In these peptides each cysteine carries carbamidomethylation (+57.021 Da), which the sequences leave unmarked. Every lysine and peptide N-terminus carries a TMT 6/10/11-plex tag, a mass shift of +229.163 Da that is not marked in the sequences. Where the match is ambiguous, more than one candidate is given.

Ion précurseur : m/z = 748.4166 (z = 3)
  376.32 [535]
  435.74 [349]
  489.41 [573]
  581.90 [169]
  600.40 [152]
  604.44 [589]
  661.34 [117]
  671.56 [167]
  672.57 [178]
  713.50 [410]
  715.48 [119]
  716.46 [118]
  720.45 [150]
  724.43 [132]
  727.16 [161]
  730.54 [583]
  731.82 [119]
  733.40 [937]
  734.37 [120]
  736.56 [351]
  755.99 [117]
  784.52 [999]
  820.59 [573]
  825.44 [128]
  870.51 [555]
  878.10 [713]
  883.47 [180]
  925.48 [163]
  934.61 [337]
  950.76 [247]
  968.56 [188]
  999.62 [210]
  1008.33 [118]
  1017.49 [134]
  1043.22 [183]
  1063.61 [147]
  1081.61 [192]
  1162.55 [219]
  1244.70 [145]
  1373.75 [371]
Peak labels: {"y1 +K": 376.32, "y2 +I": 489.41, "y3 +D": 604.44, "y4 +E": 733.40, "y5 +H": 870.51, "y5(2+)": 435.74, "y6 +E": 999.62, "y7 +Y": 1162.55, "y7(2+)": 581.90, "y10(2+) +PSI": 730.54, "b4": 600.40, "b5 +L": 713.50, "b6 +A": 784.52, "b8 +PS": 968.56, "b9 +I": 1081.61, "b10 +Y": 1244.70, "b11 +E": 1373.75, "b12(2+) +H": 755.99, "b13(2+) +E": 820.59, "b14(2+) +D": 878.10, "b15(2+) +I": 934.61, "y4-18": 715.48, "b15-18(2+)": 925.48, "y4+i": 734.37}
Possible peptides:
- LAS[+27.9949]ALAPSIYEHEDIK (confidence 0.85)
Mods: formylation on S3; Formula: C96[13C]8H165N21[15N]2O31; Error: +1.3 ppm; Matched intensity: 78%; Bond coverage: 11 of 15; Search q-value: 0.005; Source protein: DNA replication licensing factor MCM4 (MCM4, P33991); Residues: 462-477; Taxon: Homo sapiens; Neutral mass: 2242.228 Da

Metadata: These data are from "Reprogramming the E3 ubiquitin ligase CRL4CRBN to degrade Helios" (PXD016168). The sample analysed here came from Homo sapiens. Sample conditions: run type: fraction series; strain: Jurkat; material: cells; health: T-cell acute lymphoblastic leukemia cell line; time: 4 hours; tmt channels: vehicle (DMSO) x3, ALV1 1 µM, ALV2 1 µM; fraction: 3. The protease here was trypsin. Instrument: Orbitrap Fusion Lumos; fragmentation: CID. Low-resolution MS/MS; allow 0.5 m/z on fragment masses.